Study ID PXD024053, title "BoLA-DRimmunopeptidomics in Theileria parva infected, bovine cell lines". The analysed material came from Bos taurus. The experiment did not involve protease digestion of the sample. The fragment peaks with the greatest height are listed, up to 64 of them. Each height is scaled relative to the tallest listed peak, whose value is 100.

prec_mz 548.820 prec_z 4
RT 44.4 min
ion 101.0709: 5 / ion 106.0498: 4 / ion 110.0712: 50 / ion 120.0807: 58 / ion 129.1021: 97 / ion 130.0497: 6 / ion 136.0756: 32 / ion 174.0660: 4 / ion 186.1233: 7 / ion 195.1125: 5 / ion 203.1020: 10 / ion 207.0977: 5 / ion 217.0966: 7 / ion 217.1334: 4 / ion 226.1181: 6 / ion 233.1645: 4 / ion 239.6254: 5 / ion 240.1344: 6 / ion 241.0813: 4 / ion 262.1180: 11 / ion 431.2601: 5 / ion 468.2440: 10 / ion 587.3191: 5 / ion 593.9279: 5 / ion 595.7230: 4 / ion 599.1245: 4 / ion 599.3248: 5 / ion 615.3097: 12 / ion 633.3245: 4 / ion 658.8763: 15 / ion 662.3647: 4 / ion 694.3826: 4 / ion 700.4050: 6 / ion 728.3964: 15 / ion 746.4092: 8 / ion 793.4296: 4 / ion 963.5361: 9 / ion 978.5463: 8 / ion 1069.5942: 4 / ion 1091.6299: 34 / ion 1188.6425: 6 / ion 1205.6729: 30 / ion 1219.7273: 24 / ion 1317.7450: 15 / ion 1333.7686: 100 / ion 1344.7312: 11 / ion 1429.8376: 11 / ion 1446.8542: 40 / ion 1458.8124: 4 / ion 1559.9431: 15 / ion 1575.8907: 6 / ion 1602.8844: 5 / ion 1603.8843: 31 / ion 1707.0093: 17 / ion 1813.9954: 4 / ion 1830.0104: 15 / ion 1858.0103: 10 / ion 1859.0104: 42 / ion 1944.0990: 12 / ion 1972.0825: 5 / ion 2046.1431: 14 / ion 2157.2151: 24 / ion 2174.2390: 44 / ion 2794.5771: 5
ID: EDKIFLINKLQRVYERK
Confidence in the match: firm
Matched intensity: 53%
Bonds covered: 9 of 16
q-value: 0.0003
From protein: Transmembrane channel-like protein (TMC6, A0ABI0NQB8)
Location: 770-786
Species: Bos taurus
Order not shown by the fragments: E1-I4, Q11-R12, V13-R16
Peak annotations: 694.3826 [y5]; 978.5463 [y7]; 1091.6299 [y8]; 1219.7273 [y9]; 1333.7686 [y10]; 1446.8542 [y11]; 1559.9431 [y12]; 1707.0093 [y13]; 633.3245 [b5]; 746.4092 [b6]; 2046.1431 [b16]; 129.1021 [y1-H2O]; 658.8763 [y10-NH3++]; 1429.8376 [y11-NH3]; 468.2440 [b4-H2O]; 615.3097 [b5-H2O]; 728.3964 [b6-H2O]; 101.0709 [Q immonium]; 120.0807 [F immonium]; 136.0756 [Y immonium]